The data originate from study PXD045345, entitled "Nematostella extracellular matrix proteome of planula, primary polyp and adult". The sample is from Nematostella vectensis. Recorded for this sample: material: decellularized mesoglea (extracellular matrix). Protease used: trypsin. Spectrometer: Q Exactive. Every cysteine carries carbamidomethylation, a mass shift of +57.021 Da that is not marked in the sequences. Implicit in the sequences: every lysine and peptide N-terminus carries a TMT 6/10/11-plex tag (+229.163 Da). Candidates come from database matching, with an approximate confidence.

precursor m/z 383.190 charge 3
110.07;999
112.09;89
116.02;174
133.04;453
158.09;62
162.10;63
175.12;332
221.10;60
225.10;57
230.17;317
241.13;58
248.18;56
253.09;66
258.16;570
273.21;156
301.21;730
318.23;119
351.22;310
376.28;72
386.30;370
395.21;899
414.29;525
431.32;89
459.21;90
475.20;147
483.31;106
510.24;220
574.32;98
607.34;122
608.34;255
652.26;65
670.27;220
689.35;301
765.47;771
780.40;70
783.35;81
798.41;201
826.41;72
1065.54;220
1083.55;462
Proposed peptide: AICDHM[Oxidation]R (high)
PTMs: oxidation on M6
Monoisotopic mass: 1146.5477 Da
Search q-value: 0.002
Source protein: Malate dehydrogenase, cytoplasmic (NEMVEDRAFT_v1g185681, A7S4V3)
Precursor neutral mass: 1146.548 Da
Assigned peaks: y_1 (175.12) | y_3 (459.21) | b_1 (301.21) | b_2 (414.29) | b_3 (574.32) | b_4 (689.35) | b_5 (826.41) | y_1-NH3 (158.09) | y_2-CH4SO (258.16) | y_3-CH4SO (395.21) | y_4-CH4SO (510.24) | y_5-CH4SO (670.27) | y_6-CH4SO (783.35) | a_1 (273.21) | a_2 (386.30) | a_5 (798.41) | immonium H (110.07) | immonium R-NH3 (112.09) | immonium C(cam) (133.04) | tag ion (230.17)